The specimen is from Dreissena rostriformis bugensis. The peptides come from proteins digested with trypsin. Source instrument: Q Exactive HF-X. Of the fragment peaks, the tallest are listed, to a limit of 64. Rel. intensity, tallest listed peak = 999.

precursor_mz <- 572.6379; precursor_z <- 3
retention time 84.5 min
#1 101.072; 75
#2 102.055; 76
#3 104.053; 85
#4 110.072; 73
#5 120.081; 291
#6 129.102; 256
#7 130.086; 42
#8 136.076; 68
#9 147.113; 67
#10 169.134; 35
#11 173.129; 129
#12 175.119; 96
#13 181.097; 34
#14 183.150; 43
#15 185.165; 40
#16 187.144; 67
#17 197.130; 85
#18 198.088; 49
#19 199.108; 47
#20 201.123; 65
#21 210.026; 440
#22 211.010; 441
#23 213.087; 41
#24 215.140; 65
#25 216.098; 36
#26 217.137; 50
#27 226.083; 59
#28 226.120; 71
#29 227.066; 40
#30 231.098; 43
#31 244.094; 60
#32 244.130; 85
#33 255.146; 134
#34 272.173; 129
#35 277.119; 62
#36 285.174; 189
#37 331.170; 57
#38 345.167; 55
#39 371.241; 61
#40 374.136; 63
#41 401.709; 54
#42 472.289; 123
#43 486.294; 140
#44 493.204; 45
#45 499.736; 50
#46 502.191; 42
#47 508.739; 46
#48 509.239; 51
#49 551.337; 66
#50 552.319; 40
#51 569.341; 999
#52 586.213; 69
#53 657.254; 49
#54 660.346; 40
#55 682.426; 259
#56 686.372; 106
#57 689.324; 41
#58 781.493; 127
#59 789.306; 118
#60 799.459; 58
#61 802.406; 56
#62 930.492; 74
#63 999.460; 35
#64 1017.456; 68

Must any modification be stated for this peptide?
No modifications to list.

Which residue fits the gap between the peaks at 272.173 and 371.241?
Between the peaks lies a gap of 99.068, matching valine (V), for which the residue mass is 99.068.

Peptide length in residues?
15 amino acid residues.

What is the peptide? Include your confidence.
QDFETADKVLPTVPR (0.99)

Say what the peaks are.
101.072,a1
102.055,imm. E
120.081,imm. F
169.134,VP-28 internal
173.129,TV-28 internal
175.119,y1
181.097,PT-18 internal
197.130,VP internal
199.108,PT internal
201.123,TV internal
213.087,ET-18 internal
216.098,a2
226.083,b2-18
227.066,b2-17
231.098,ET internal
244.094,b2
244.130,DK internal
255.146,y2-17
272.173,y2
277.119,FE internal
285.174,y5^2
371.241,y3
374.136,b3-17
472.289,y4
502.191,b4-18
508.739,b9-18^2
509.239,b9-18^2 iso1
552.319,y5-17
569.341,y5
682.426,y6
781.493,y7
789.306,b7-18
1017.456,b9-17